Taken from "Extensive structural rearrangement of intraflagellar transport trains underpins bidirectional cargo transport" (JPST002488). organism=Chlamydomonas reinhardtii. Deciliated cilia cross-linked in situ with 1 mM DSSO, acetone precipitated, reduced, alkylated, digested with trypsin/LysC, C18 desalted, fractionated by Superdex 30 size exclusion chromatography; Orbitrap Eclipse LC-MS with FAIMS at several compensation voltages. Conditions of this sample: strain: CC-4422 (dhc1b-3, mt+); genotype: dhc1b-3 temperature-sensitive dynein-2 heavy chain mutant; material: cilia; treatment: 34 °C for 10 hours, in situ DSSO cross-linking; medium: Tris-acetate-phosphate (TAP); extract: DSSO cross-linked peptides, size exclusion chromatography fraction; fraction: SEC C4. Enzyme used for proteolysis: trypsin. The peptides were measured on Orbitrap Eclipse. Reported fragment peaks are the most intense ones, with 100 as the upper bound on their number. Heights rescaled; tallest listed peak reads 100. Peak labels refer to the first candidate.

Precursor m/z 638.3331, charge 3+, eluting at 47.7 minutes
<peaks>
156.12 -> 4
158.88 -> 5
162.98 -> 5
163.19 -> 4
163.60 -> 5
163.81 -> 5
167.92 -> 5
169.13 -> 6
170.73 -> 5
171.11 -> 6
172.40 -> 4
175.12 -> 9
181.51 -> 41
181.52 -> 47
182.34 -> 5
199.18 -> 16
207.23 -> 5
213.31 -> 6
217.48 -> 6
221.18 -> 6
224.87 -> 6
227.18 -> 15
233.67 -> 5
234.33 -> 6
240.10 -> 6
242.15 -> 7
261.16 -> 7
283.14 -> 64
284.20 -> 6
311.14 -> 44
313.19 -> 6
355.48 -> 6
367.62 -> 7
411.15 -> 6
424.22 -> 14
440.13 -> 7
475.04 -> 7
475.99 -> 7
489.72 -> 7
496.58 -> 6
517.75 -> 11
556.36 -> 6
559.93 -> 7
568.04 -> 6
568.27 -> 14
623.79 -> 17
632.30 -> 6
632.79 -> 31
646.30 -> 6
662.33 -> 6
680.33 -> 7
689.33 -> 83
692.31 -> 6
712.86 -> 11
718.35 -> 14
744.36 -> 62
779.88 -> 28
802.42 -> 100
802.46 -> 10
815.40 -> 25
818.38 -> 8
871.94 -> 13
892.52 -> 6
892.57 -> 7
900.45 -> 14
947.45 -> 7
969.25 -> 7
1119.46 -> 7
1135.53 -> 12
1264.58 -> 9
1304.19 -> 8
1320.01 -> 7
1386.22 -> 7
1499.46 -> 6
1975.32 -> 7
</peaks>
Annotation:
* 744.36 = y12 2+
* 779.88 = y13 2+
* 815.40 = y14 2+
* 900.45 = y16 2+
* 871.94 = y15 2+
* 175.12 = y1
* 818.38 = y6
* 646.30 = y10 2+
* 284.20 = b3
* 171.11 = b2
Sequences that fit:
1) LGLAAPVEESKAYM(ox)VYR | near certain
Theoretical neutral mass: 1911.9764 Da | Mass error: +0.5 ppm | Explained intensity: 17% | Taxon: Chlamydomonas reinhardtii | Measured neutral mass: 1911.977 Da | Residues whose order the peaks leave open: P6-V7, E8-K11, A12-Y16
Probable co-eluting peptide: YFLLLETSTQDKNADR [z=3] - b2 311.14, b3 424.22, y6 718.35, y8 947.45, y10 1135.53, y11 1264.58